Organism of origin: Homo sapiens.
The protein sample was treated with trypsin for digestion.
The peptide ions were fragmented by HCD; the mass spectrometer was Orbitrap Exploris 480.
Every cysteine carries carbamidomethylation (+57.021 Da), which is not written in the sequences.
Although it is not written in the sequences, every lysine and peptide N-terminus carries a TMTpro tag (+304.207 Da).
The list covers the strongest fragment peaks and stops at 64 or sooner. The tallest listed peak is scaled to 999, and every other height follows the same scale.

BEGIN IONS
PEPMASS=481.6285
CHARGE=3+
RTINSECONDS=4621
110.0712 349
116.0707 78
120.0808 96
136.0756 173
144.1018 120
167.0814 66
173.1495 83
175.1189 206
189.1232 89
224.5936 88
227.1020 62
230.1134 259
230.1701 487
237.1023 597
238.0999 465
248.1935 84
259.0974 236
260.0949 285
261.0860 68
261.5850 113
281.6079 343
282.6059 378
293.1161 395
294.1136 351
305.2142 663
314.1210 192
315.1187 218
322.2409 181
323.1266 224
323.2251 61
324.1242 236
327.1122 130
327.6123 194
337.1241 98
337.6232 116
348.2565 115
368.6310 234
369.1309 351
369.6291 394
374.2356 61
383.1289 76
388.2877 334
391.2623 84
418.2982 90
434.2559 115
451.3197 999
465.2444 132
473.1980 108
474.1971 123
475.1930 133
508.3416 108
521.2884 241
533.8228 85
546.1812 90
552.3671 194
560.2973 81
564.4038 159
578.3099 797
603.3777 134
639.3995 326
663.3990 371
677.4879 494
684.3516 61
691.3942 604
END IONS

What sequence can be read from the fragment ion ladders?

The precursor's neutral mass is 1441.864 Da, given m/z 481.6285 and charge 3+.

Stepping through the y ions from the C-terminus, beginning from water plus a proton (19.018):
y1 451.3197: +432.3019 = K(+304.21)
y2 552.3671: +101.0474 = T
y3 639.3995: +87.0324 = S
Taking the last y ion from MH+ leaves 803.47 = a gap, not read here

b fragments, read from the N-terminus, starting with one proton (1.007):
b1 434.2559: +433.2486 = E with the terminal +304.21
b2 521.2884: +87.0325 = S
b3 578.3099: +57.0215 = G
b4 691.3942: +113.0843 = L/I

Given the precursor mass, the b ion at 691.3942 and the y ion at 639.3995 break bonds that are 113.08 apart: L/I

The matched peptide reads ESGLISTK and has a calculated mass of 1441.864 Da. The ladders do not distinguish L from I.

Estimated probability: 99%
Peak assignments:
305.2142: tag ion
434.2559: b1
451.3197: y1
521.2884: b2
552.3671: y2
560.2973: b3-H2O
578.3099: b3
639.3995: y3
663.3990: a4
691.3942: b4